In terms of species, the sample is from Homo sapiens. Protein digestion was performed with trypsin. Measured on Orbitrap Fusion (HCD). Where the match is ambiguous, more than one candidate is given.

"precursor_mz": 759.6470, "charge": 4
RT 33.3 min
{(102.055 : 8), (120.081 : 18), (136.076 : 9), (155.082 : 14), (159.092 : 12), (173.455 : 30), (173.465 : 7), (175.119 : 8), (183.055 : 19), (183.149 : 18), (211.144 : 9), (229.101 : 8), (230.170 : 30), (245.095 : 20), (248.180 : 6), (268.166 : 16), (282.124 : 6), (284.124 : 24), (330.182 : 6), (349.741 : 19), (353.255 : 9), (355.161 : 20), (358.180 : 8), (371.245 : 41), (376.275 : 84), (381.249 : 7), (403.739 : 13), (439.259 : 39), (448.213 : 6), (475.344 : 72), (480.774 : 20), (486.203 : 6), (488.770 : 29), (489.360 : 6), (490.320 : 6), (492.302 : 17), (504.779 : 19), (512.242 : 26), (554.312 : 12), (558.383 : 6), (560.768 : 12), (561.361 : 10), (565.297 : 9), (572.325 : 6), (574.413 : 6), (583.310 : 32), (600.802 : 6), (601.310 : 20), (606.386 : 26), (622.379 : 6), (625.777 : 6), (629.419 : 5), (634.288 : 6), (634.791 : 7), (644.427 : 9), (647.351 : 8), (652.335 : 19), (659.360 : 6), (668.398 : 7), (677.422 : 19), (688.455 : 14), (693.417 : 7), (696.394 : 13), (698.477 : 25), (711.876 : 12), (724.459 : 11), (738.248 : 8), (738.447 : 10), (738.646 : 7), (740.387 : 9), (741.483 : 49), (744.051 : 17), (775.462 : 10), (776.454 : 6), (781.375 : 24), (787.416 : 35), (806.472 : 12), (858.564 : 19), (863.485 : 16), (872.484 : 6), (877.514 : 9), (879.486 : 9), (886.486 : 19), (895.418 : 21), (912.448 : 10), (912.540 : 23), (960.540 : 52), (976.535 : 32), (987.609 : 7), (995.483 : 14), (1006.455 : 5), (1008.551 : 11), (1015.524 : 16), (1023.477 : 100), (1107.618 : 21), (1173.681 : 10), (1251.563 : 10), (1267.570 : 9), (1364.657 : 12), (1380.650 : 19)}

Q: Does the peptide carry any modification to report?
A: Yes. To report: a TMT 6/10/11-plex tag on the N-terminus, carbamidomethylation on C3, oxidation on M8 and a TMT 6/10/11-plex tag on K23.

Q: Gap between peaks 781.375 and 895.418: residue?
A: gap=114.043; residue=asparagine (N); residue mass=114.043

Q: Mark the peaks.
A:
1023.477,b(6)
376.275,y(1)
475.344,y(2)
960.540,y(7)
583.310,internal-PIGLSD
230.170,intact tag
606.386,y(3)
284.124,internal-PGE
781.375,b(4)
895.418,b(5)
355.161,internal-PGEA
480.774,y(7)²⁺
677.422,y(4)
1380.650,b(9)
652.335,b(3)
492.302,b(2)
268.166,internal-PIG
863.485,y(6)
995.483,a(6)
403.739,y(5)²⁺
806.472,y(5)
1267.570,b(8)
136.076,imm. Y
102.055,imm. E
358.180,internal-PM[Oxidation]L
381.249,internal-LPIG
486.203,internal-PGEAM
1006.455,b(6)-NH3

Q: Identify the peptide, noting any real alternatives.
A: [TMT6plex]-VYC[Carbamidomethyl]ENQPM[Oxidation]LPIGLSDIPGEAMVK[TMT6plex]
Certainty: confident

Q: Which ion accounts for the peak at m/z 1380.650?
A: At m/z 1380.650 the ion is b(9), which denotes the first 9 residues (VYCENQPML), charge 1+.

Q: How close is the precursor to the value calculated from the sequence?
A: The deviation from the calculated m/z of 759.6469 is +0.2 ppm.

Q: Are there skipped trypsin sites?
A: There are none.